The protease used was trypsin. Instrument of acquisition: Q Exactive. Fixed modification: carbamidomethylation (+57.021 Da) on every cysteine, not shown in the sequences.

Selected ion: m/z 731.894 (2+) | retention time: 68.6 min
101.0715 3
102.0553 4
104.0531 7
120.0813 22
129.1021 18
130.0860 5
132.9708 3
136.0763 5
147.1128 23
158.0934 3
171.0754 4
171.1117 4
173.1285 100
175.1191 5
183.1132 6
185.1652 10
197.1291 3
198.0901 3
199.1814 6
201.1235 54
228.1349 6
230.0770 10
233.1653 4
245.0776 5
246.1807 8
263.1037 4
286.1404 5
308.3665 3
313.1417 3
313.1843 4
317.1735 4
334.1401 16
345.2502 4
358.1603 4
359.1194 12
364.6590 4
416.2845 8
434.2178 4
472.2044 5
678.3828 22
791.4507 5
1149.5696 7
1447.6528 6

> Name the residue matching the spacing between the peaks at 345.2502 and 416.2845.
It works out to 71.0343, which fits alanine (A) (residue mass 71.0371).

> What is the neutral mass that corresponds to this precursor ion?
From (m/z − 1.00728) × 2 we get 1461.773 Da.

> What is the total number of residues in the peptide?
13 residues in total.

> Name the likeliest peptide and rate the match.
{"SLINDEIFDAVVK": "secure, 99%"}

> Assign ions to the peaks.
147.1128: y1 | 246.1807: y2 | 345.2502: y3 | 416.2845: y4 | 678.3828: y6 | 1149.5696: y10 | 201.1235: b2 | 129.1021: y1-H2O | 130.0860: y1-NH3 | 183.1132: b2-H2O | 173.1285: a2 | 171.1117: int AV | 228.1349: int IN | 230.0770: int ND | 245.0776: int DE | 263.1037: int FD | 286.1404: int DAV | 334.1401: int FDA | 358.1603: int DEI | 359.1194: int NDE | 472.2044: int INDE | 102.0553: imm(E) | 120.0813: imm(F)

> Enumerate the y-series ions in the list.
y1, y2, y3, y4, y6 and y10.

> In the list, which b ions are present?
b2.

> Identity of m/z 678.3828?
The ion y6 accounts for m/z 678.3828: the last 6 residues (FDAVVK), charge 1+.

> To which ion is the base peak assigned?
m/z 173.1285 = a2; the first 2 residues (SL), charge 1+, minus CO.